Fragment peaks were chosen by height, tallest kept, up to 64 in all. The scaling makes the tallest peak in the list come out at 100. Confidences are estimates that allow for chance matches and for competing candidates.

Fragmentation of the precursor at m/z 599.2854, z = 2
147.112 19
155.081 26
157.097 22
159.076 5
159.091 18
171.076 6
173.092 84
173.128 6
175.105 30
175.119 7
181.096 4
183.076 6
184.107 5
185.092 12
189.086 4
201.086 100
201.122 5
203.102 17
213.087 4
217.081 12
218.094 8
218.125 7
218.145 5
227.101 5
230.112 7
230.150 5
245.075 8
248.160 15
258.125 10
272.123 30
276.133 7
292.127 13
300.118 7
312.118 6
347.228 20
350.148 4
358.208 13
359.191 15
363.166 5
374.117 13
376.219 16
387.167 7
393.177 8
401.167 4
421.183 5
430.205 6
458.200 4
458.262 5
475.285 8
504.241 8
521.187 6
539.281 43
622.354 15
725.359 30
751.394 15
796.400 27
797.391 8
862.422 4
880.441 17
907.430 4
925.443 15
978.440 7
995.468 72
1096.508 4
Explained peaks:
147.11 y1 +K
347.23 y3 +SL
475.29 y4 +Q
622.35 y5 +F
751.39 y6 +E
880.44 y7 +E
995.47 y8 +D
1096.51 y9 +T
203.10 b2 +TT
458.26 y4-NH3
862.42 y7-H2O
978.44 y8-NH3
185.09 b2-H2O
300.12 b3-H2O
175.11 a2
363.17 int FQS
374.12 int DEE
521.19 int DEEF
Best hit: TTDEEFQSLK [99%]
Elemental formula: C51H80N12O21; Bond coverage: 8 of 9; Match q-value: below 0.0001; Protein: Golgin subfamily A member 4 (GOLGA4, Q13439); Residues: 1180-1189

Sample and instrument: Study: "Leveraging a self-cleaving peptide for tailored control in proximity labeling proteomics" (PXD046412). Sample organism: Homo sapiens. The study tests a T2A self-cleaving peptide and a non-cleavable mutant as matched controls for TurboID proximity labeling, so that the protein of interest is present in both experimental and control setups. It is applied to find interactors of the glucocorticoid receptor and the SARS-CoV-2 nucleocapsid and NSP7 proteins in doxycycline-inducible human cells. Digested with trypsin. The peptides were measured on Q Exactive HF. Where isotope peaks gave a fragment's charge, it was converted to its singly charged m/z.